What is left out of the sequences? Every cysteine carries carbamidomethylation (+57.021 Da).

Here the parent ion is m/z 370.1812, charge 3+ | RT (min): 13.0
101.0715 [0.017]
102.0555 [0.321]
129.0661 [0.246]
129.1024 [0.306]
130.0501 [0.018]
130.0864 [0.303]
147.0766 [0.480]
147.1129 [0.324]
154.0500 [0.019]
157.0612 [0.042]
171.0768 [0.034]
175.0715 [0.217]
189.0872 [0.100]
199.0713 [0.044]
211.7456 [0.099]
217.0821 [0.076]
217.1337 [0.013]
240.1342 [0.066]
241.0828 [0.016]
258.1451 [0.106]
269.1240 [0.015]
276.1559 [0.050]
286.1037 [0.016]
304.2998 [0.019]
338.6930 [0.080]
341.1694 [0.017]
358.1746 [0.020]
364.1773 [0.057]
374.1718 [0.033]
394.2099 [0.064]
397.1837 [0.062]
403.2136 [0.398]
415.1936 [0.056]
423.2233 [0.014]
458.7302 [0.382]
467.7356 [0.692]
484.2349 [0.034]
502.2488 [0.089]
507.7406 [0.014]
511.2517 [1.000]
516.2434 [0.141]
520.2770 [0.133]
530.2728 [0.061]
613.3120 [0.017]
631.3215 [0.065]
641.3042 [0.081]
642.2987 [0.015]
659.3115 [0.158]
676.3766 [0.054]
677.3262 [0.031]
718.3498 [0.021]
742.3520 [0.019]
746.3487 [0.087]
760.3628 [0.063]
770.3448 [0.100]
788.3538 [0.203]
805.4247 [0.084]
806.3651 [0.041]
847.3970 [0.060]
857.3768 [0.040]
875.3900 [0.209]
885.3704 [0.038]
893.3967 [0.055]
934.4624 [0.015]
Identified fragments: 147.1129 [y1]; 276.1559 [y2]; 423.2233 [y3]; 520.2770 [y4]; 676.3766 [y5]; 338.6930 [y5 2+]; 805.4247 [y6]; 403.2136 [y6 2+]; 934.4624 [y7]; 467.7356 [y7 2+]; 511.2517 [y8 2+]; 341.1694 [y8 3+]; 175.0715 [b2]; 129.1024 [y1-H2O]; 130.0864 [y1-NH3]; 258.1451 [y2-H2O]; 394.2099 [y6-H2O 2+]; 458.7302 [y7-H2O 2+]; 502.2488 [y8-H2O 2+]; 157.0612 [b2-H2O]; 286.1037 [b3-H2O]; 147.0766 [a2]; 364.1773 [p-H2O 3+]; 189.0872 [internal-SE-CO]; 199.0713 [internal-SE-H2O]; 217.0821 [internal-SE]; 374.1718 [internal-PFE]; 397.1837 [internal-EER-H2O]; 415.1936 [internal-EER]; 530.2728 [internal-ERPF]; 102.0555 [Imm-E]
What it could be:
- SSEERPFEK - 99%
Monoisotopic mass: 1107.5197 Da | Mass error: +1.9 ppm | Cleavages seen: 8 of 8 | From protein: Histone-lysine N-methyltransferase MECOM (MECOM, Q03112) | Location: 564-572 | Species: Homo sapiens | Neutral mass: 1107.522 Da | Residues the ladder does not order: none

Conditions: The sample comes from Homo sapiens. Experimental condition: strain: U2OS; material: cells; method: Q Exactive HF; fraction: F0. Cleavage enzyme: trypsin. Frag. method: HCD.